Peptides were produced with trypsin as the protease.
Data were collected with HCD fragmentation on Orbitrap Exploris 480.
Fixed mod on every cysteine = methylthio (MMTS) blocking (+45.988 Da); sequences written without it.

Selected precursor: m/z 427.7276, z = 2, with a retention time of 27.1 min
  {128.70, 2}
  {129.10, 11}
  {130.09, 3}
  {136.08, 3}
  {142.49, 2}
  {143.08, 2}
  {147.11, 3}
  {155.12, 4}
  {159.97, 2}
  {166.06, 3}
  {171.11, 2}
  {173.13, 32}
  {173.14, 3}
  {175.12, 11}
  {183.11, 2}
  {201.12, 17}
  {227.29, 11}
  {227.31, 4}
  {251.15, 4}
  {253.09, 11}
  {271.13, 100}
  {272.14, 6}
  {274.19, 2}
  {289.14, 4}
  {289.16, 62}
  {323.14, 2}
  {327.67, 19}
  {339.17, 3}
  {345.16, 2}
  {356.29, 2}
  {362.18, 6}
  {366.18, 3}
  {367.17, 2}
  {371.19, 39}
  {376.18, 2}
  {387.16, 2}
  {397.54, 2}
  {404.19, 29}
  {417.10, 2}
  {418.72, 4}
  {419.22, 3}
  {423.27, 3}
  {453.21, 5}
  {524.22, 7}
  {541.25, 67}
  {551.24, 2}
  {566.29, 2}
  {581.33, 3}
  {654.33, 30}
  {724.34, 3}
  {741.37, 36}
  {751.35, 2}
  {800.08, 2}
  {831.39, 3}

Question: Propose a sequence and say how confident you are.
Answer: LSIHDNR
Est. probability: 99%

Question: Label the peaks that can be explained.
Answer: 271.13: y4++ | 541.25: y4+ | 289.16: y2+ | 371.19: y6++ | 741.37: y6+ | 173.13: a2+ | 654.33: y5+ | 404.19: y3+ | 327.67: y5++ | 201.12: b2+ | 175.12: y1+ | 253.09: int(HD) | 524.22: y4-NH3+ | 272.14: y2-NH3+ | 362.18: y6-H2O++ | 453.21: int(SIHD) | 251.15: int(IH) | 418.72: prec-H2O++ | 366.18: int(IHD) | 724.34: y6-NH3+ | 419.22: prec-NH3++ | 566.29: b5+ | 183.11: b2-H2O+ | 387.16: y3-NH3+

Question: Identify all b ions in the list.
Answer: b2 and b5.